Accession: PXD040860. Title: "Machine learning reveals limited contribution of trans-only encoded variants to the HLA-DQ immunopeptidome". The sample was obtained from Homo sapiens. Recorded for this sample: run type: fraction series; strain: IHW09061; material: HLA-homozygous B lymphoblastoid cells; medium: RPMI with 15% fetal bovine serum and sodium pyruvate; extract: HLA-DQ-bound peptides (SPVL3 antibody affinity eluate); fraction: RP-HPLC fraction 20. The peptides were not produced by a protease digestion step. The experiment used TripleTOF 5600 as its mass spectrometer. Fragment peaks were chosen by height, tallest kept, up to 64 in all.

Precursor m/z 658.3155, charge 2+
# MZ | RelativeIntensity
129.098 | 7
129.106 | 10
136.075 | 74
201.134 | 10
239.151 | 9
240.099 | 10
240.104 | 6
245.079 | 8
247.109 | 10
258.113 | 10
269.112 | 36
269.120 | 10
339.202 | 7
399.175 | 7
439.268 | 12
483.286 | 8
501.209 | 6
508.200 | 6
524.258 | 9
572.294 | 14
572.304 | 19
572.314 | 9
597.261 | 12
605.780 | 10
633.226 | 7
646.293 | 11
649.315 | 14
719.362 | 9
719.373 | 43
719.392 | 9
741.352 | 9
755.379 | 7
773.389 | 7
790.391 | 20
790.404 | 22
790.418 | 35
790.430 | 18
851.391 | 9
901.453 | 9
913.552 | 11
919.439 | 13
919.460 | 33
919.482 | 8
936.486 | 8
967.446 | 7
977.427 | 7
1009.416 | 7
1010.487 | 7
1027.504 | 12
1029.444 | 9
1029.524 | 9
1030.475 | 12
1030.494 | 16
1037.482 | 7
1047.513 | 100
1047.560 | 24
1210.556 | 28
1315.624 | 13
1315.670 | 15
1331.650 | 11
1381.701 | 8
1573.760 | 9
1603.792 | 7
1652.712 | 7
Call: KNLTDFAEQYS (confidence 0.95)
Mods: none; Monoisotopic mass: 1314.6092 Da; Error: +5.5 ppm; Explained intensity: 53%; Cleavages seen: 6 of 10
Assignments:
269.112	y2
597.261	y5
572.304	b5
719.373	b6
790.404	b7
919.460	b8
1047.513	b9
524.258	b9^2
1210.556	b10
605.780	b10^2
508.200	y4-18
339.202	b3-17
439.268	b4-18
773.389	b7-17
901.453	b8-18
1029.524	b9-18
1030.475	b9-17
649.315	parent-18^2
1315.624	parent
240.099	internal EQ-18
258.113	internal EQ
136.075	imm. Y